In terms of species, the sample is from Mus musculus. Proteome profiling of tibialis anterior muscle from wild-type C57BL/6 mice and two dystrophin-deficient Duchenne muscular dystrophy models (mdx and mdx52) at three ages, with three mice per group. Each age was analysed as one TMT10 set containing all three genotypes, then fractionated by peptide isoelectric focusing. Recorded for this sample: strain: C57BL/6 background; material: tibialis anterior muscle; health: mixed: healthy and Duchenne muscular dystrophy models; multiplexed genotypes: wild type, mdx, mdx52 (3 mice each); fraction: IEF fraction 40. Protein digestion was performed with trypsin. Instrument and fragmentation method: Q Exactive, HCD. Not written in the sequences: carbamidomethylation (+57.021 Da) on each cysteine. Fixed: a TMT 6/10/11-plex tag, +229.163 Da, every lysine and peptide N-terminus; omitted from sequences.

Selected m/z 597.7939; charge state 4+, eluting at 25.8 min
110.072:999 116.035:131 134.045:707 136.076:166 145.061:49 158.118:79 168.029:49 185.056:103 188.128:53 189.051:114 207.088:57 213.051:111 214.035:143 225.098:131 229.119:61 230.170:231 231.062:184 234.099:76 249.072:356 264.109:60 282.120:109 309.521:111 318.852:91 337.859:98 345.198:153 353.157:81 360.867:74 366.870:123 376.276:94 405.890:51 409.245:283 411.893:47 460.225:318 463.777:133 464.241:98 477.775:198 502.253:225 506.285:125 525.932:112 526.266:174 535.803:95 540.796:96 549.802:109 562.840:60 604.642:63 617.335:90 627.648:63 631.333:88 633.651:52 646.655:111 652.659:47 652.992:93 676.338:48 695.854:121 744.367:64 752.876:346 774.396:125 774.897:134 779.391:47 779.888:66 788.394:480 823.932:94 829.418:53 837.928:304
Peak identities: 134.045 is y1 +D, 249.072 is y2 +D, 345.198 is b1 +D, 460.225 is b2 +D, 409.245 is b3++ +K, 477.775 is b4++ +H, 318.852 is b4+++, 506.285 is b5++ +G, 337.859 is b5+++, 549.802 is b6++ +S, 366.870 is b6+++, 631.333 is b7++ +Y, 695.854 is b8++ +E, 464.241 is b8+++, 752.876 is b9++ +N, 502.253 is b9+++, 788.394 is b10++ +A, 525.932 is b10+++, 837.928 is b11++ +V, 604.642 is b12+++ +H, 633.651 is b13+++ +S, 652.659 is b14+++ +G, 676.338 is b15+++ +A, 116.035 is y1-H2O, 231.062 is y2-H2O, 540.796 is b6-H2O++, 744.367 is b9-NH3++, 779.391 is b10-H2O++, 779.888 is b10-NH3++, 829.418 is b11-NH3++, 145.061 is internal GS, 207.088 is internal HS-H2O, 225.098 is internal HS, 229.119 is internal LD, 264.109 is internal HGS-H2O, 282.120 is internal HGS, 353.157 is internal HSGA, 110.072 is imm. H, 136.076 is imm. Y, 230.170 is intact tag, 526.266 is b10+++ M+1, 652.992 is b14+++ M+1
Candidate: DDKHGSYENAVHSGALDD [99%]
Modifications: only the fixed ones | Matched intensity: 79% | Bonds covered: 17 of 17 | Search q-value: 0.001 | Source protein: T-complex protein 1 subunit alpha (Tcp1, P11983) | Organism: Mus musculus | Residues whose order the peaks leave open: none